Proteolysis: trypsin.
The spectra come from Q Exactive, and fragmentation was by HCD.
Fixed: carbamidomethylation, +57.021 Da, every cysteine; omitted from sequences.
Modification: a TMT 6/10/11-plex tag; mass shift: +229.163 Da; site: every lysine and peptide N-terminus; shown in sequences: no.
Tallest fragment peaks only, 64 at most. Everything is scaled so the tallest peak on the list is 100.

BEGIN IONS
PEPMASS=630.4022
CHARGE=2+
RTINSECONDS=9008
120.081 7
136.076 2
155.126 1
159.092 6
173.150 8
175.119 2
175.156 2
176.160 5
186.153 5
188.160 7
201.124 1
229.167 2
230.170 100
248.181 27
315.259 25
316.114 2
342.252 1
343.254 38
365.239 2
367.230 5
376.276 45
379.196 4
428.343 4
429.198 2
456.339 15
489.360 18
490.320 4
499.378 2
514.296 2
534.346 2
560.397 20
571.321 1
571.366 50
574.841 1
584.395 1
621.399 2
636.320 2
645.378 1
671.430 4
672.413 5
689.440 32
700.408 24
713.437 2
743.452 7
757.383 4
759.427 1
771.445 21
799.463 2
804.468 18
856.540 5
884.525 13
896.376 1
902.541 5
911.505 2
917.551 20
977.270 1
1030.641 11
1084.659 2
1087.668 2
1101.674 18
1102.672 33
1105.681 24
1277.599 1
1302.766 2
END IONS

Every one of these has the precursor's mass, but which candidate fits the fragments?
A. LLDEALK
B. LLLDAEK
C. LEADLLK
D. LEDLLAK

It's A: LLDEALK. Matched b and y ions stand at 12 for A, 6 for B, 6 for C and 6 for D.

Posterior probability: 0.85
Not ruled out: ILDEALK (0.15)
Fragment assignments, assuming the first:
230.170,tag ion
571.366,b3
376.276,y1
343.254,b1
689.440,y4
315.259,a1
700.408,b4
771.445,b5
917.551,y6
560.397,y3
489.360,y2
804.468,y5
456.339,b2
884.525,b6
743.452,a5
672.413,y4-NH3
856.540,a6
671.430,y4-H2O
428.343,a2
621.399,prec-H2O^2
316.114,internal DEA
429.198,internal LDEA